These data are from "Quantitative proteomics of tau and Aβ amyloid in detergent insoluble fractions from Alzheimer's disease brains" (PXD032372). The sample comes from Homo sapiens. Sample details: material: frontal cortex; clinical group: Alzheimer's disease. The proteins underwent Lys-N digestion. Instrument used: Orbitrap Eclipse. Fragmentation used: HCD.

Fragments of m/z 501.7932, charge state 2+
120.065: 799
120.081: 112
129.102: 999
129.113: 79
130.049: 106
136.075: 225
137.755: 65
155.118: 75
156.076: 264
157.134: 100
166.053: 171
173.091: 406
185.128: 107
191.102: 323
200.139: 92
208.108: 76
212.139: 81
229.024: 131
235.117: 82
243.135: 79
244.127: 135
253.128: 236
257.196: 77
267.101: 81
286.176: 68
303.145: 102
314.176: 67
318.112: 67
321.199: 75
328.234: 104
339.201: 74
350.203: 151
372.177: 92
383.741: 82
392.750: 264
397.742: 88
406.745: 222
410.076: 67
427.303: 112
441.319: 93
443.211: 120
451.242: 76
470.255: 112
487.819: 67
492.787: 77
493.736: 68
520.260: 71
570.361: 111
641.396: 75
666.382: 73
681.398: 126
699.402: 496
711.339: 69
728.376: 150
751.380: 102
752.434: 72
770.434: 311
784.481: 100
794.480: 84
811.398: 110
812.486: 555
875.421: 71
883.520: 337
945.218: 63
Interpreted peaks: y1 120.07, b7 812.49, b6 699.40, y2-H2O 173.09, b8 883.52, y2 191.10, b7 2+ 406.75, b6 2+ 350.20, y7-H2O 728.38, b6-H2O 681.40, internal ALEE 443.21, b5 570.36, internal AL 185.13, b3 328.23, internal AL-CO 157.13, b4 441.32, internal KA 200.14, internal LEE 372.18, b7-H2O 2+ 397.74, b7-H2O 794.48, internal LE 243.14, precursor-H2O 2+ 492.79, b2 257.20, y3-H2O 286.18
Peptide: KKALEELAT
Assignment confidence: 99%
Cleavages seen: 7 of 8
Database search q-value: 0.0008
Taxon: Homo sapiens
Residues whose order the peaks leave open: none